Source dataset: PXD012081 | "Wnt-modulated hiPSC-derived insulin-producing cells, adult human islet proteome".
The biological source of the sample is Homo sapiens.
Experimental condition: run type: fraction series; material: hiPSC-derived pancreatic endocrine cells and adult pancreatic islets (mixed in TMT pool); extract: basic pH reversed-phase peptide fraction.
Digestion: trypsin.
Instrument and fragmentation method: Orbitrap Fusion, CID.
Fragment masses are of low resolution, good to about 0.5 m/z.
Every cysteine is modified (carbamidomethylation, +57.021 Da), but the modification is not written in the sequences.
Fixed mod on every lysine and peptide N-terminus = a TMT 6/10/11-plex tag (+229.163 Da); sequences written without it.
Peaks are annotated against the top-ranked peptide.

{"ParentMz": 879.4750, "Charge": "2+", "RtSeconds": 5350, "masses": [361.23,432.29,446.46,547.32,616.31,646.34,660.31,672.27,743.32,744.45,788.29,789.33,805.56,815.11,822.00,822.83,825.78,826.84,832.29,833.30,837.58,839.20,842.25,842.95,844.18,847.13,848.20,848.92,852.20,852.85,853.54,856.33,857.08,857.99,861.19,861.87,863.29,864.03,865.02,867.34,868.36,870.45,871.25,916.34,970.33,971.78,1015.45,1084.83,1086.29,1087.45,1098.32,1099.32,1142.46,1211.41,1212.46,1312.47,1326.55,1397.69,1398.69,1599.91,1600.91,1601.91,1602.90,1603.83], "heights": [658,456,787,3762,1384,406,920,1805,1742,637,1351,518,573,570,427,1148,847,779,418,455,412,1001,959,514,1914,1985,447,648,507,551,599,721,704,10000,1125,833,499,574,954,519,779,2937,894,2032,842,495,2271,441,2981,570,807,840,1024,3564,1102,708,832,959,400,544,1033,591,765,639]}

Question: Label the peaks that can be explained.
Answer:
mz,ion
361.23,b1
432.29,b2
547.32,b3
660.31,b4
672.27,y6
743.32,y7
744.45,y7+i
788.29,b5
789.33,b5+i
842.25,y8
870.45,precursor-H2O²⁺
916.34,b6
970.33,y9
1015.45,b7
1211.41,y11
1212.46,y11+i
1312.47,b10
1326.55,y12
1397.69,y13
1398.69,y13+i

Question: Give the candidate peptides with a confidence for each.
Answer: MADLQQVAPEATVR
Probability correct: 0.99
Runners-up: none

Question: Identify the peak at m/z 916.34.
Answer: Identity of m/z 916.34: b6 - the first 6 residues (MADLQQ), charge 1+.

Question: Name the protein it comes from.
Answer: Divergent protein kinase domain 1B (DIPK1B, Q5VUD6), residues 313 to 326.

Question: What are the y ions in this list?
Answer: y6, y7, y8, y9, y11, y12 and y13.